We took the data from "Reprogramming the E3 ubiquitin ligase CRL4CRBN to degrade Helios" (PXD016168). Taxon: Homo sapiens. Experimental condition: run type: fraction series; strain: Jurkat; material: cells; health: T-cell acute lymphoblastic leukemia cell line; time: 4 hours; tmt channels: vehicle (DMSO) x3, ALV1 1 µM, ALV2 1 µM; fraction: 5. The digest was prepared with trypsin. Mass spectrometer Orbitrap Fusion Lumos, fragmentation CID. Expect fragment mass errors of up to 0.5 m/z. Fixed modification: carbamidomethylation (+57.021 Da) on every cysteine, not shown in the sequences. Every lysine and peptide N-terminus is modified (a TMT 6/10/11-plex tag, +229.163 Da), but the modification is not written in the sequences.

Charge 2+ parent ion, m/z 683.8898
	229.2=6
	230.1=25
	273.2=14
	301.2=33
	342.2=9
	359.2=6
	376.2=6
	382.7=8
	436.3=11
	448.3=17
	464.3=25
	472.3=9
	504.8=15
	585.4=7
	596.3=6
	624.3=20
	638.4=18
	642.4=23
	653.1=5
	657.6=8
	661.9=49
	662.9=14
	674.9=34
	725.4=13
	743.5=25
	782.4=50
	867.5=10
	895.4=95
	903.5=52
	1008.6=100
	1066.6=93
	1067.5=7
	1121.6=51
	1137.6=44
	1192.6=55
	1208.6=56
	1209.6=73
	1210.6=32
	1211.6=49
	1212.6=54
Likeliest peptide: AYCTGLLLAR (confident)
Modifications: only the fixed ones | Monoisotopic mass: 1365.7641 Da | Intensity explained: 61% | Backbone bonds with an ion: 9 of 9 | Source protein: Large ribosomal subunit protein uL18 (RPL5, P46777) | Position in protein: 98-107 | Taxon: Homo sapiens | Measured neutral mass: 1365.765 Da | Peptide ends: one end was not made by the enzyme | Order taken from the database: none
Ion assignments:
	229.2=6 (y2-17)
	230.1=25 (none)
	273.2=14 (a1)
	301.2=33 (b1)
	342.2=9 (y3-17)
	359.2=6 (y3)
	376.2=6 (none)
	382.7=8 (none)
	436.3=11 (a2)
	448.3=17 (none)
	464.3=25 (b2)
	472.3=9 (y4)
	504.8=15 (none)
	585.4=7 (y5)
	596.3=6 (a3)
	624.3=20 (b3)
	638.4=18 (none)
	642.4=23 (y6)
	653.1=5 (none)
	657.6=8 (none)
	661.9=49 (none)
	662.9=14 (none)
	674.9=34 (precursor-18^2+)
	725.4=13 (b4)
	743.5=25 (y7)
	782.4=50 (b5)
	867.5=10 (a6)
	895.4=95 (b6)
	903.5=52 (y8)
	1008.6=100 (b7)
	1066.6=93 (y9)
	1067.5=7 (y9 iso1)
	1121.6=51 (b8)
	1137.6=44 (none)
	1192.6=55 (b9)
	1208.6=56 (none)
	1209.6=73 (none)
	1210.6=32 (none)
	1211.6=49 (none)
	1212.6=54 (none)